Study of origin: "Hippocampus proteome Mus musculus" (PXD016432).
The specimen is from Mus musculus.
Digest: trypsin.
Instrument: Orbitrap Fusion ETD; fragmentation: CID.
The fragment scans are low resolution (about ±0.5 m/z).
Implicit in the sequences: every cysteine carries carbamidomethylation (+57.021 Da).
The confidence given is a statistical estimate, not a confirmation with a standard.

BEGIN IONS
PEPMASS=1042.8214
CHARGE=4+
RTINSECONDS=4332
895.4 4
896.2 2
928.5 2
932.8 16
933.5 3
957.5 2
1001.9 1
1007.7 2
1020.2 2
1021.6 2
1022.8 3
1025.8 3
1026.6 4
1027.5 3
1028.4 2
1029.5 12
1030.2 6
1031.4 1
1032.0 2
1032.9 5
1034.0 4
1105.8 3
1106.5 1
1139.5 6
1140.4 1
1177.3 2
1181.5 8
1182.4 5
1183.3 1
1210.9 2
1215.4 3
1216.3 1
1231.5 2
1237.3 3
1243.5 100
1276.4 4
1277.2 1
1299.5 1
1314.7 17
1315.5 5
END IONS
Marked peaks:
ion	m/z
y(22)²⁺	1181.5
y(23)²⁺ +V	1231.5
y(36)³⁺	1243.5
y(38)³⁺ +DV	1314.7
Candidate peptides: {"QVDVPTLTGAFGILASHVPTLQ(+0.98)VLRPGLVVVHTEDGTTTK": "40%", "Q(+0.98)VDVPTLTGAFGILASHVPTLQVLRPGLVVVHTEDGTTTK": "15%", "QVDVPTLTGAFGILASHVPTLQVLRPGLVVVHTEDGTTTK with an M+1 precursor": "5%", "anything else": "40%"}